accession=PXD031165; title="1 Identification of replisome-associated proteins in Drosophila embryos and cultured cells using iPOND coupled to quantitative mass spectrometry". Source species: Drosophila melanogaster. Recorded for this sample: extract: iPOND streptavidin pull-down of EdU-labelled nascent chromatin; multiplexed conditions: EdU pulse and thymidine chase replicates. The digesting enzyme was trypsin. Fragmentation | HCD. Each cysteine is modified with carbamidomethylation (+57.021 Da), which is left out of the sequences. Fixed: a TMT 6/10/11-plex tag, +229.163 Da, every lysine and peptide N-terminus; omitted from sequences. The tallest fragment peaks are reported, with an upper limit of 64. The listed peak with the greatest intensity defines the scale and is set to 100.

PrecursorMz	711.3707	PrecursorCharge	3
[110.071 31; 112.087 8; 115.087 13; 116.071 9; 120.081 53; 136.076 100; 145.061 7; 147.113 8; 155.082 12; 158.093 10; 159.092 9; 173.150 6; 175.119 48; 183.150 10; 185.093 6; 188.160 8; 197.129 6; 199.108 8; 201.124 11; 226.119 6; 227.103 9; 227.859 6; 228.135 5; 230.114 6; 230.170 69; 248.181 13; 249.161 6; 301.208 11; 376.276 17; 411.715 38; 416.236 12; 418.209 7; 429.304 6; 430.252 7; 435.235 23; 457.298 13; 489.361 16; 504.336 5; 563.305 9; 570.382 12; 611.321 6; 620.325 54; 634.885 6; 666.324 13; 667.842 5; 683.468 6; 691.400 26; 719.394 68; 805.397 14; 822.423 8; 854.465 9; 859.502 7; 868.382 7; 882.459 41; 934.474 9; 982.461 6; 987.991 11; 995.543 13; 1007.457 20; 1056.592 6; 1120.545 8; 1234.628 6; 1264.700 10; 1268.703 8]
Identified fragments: y1 +R at 175.119 | y3 +PY at 435.235 | y7 at 822.423 | y7 2+ at 411.715 | b2 +GE at 416.236 | b3 +F at 563.305 | b4 +G at 620.325 | b5 +V at 719.394 | b6 +Y at 882.459 | b7 +L at 995.543 | y1-NH3 at 158.093 | y3-NH3 at 418.209 | y7-NH3 at 805.397 | y9-NH3 at 1007.457 | y10-NH3 at 1120.545 | a5 at 691.400 | a6 at 854.465 | int(GS) at 145.061 | int(IS) at 201.124 | imm(R-NH3) at 112.087 | imm(F) at 120.081 | imm(Y) at 136.076 | whole tag at 230.170
Best hit: GEFGVYLISDGSSRPYR
Assignment confidence: 99%
Modified residues: only the fixed ones
Calculated mass: 2131.0901 Da
Precursor error: +0.1 ppm
Explained intensity: 64%
Cleavages seen: 9 of 16
From protein: Complex I-49kD (ND-49, Q9V4E0)
Position in protein: 410-426
Taxon: Drosophila melanogaster
Order not fixed by the main ion series: G1-E2, I8-D10, G11-R14, P15-Y16